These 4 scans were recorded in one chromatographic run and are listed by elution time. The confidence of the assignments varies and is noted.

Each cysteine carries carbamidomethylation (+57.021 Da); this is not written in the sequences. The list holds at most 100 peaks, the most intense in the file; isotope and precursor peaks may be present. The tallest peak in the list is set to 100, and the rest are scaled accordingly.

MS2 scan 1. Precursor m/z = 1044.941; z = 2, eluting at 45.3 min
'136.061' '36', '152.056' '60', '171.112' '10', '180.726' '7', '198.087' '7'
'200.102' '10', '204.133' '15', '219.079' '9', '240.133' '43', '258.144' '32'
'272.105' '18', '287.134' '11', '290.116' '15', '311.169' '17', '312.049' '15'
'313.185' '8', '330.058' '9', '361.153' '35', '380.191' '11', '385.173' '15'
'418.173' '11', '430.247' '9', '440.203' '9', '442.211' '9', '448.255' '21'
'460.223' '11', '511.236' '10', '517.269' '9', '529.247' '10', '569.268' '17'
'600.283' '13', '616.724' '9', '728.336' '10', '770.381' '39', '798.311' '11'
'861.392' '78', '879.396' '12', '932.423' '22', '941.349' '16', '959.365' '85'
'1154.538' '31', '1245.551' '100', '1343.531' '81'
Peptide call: VASMAQSAPSEAPSCS(ph)PFGK (fairly confident, 90%)
Cleavages seen: 7 of 19
Taxon: Homo sapiens
Fragment matches: y2 204.13 | y4 448.26 | y8 959.37 | y12 1343.53 | b2 171.11 | b3 258.14 | b5 460.22 | y8-H3PO4 861.39 | y8-H2O 941.35 | y9-H3PO4 932.42 | y12-H3PO4 1245.55 | b3-H2O 240.13 | b5-H2O 442.21 | b8-H2O 728.34 | internal AQ 200.10 | internal SM 219.08 | internal ASM-H2O 272.11 | internal AQS 287.13 | internal ASM 290.12 | internal ASMA 361.15 | internal APSE 385.17 | internal SMAQ 418.17

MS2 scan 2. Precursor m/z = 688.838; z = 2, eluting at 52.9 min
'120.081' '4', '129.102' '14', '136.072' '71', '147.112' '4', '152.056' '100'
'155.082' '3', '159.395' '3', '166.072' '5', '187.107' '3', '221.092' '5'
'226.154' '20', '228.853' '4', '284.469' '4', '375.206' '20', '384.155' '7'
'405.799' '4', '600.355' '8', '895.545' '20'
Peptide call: YGYLS(ph)LPKPMK (confident, 99%)
Cleavages seen: 5 of 10
Taxon: Homo sapiens
Fragment matches: y1 147.11 | y3 375.21 | y5 600.36 | b2 221.09 | b3 384.16 | y1-H2O 129.10 | y8-H3PO4 895.55

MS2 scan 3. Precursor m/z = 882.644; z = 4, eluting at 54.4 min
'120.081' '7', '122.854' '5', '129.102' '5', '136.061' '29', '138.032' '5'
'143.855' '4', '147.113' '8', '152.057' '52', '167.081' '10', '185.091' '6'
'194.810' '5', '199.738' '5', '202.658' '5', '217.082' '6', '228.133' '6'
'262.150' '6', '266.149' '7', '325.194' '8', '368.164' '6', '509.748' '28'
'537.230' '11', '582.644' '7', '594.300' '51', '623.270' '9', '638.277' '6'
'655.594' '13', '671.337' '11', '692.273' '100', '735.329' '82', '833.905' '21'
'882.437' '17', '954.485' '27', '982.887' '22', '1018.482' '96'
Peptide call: TS(ph)RPGRWPWQCSLQS(ph)EPSGHICGCVLIAK (doubtful, 10%); else T(ph)SRPGRWPWQCSLQS(ph)EPSGHICGCVLIAK (doubtful, 10%); else TS(ph)RPGRWPWQCSLQSEPS(ph)GHICGCVLIAK (doubtful, 5%); else T(ph)SRPGRWPWQCSLQSEPS(ph)GHICGCVLIAK (doubtful, 5%)
Positional isomers that this scan does not fully resolve.
Fragment matches, assuming the first: y1 147.11 | y18(2+) 1018.48 | b6 735.33 | b6(2+) 368.16 | y1-H2O 129.10

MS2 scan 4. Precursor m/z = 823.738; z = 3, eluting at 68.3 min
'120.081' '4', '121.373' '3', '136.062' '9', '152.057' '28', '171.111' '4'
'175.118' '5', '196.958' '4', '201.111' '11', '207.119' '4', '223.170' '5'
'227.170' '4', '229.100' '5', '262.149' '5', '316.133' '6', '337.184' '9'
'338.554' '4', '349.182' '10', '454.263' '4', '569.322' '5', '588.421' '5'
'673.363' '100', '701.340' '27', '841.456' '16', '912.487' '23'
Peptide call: LSVSSLLAAGAPMSSSAS(ph)VPNLSSR (fairly confident, 90%)
Cleavages seen: 4 of 24
Taxon: Homo sapiens
Fragment matches: y1 175.12 | y2 262.15 | y3 349.18 | y6 673.36 | y6(2+) 337.18 | y8-H3PO4 841.46 | y9-H3PO4 912.49 | y14-H3PO4(2+) 701.34 | b6-H2O 569.32 | internal PM 229.10 | internal PMS 316.13

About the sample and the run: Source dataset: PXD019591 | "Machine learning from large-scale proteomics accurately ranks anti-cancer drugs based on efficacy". Organism(s): Homo sapiens. Experimental condition: material: cancer cell line. The proteins had been digested by trypsin. Instrument = Q Exactive Plus.